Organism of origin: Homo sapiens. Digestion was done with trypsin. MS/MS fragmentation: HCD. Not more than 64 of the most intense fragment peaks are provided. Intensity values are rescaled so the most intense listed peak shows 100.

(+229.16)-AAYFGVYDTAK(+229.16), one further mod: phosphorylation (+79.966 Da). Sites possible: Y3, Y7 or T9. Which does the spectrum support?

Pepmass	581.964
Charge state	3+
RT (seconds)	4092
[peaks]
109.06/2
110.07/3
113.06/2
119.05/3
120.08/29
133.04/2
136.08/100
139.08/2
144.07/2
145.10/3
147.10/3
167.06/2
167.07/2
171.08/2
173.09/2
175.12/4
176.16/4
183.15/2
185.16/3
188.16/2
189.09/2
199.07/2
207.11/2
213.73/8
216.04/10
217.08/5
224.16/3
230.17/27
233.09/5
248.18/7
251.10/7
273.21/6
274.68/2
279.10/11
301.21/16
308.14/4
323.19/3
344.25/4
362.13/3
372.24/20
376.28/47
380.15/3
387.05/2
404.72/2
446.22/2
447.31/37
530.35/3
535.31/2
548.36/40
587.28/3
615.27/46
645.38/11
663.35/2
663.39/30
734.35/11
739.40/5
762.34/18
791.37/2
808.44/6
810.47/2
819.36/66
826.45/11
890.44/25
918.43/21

Y3 is the modified position, so the peptide reads (+229.16)-AAY(+79.97)FGVYDTAK(+229.16). Agreement with b3 at 615.27, b5 at 819.36 and b6 at 918.43 is found for Y3 but not for Y7. Putting the modification on Y3 matches y3 at 548.36, b3 at 615.27 and b5 at 819.36; putting it on T9 does not.

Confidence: high, 99%
Fragment assignments:
imm F: 120.08
imm Y: 136.08
int(TA-CO): 145.10
int(TA): 173.09
int(DT-CO): 189.09
int(DT-H2O): 199.07
imm Y(ph): 216.04
int(DT): 217.08
y2²⁺: 224.16
whole tag: 230.17
int(YD-CO): 251.10
a1: 273.21
y3²⁺: 274.68
int(YD): 279.10
b1: 301.21
y4-H2O²⁺: 323.19
a2: 344.25
int(YDT-H2O): 362.13
b2: 372.24
y1: 376.28
int(YDT): 380.15
y5-H2O²⁺: 404.72
y2: 447.31
y3-H2O: 530.35
y3: 548.36
a3: 587.28
b3: 615.27
y4-H2O: 645.38
y4: 663.39
a4: 734.35
b4: 762.34
a5: 791.37
y5-H2O: 808.44
b5: 819.36
y5: 826.45
a6: 890.44
b6: 918.43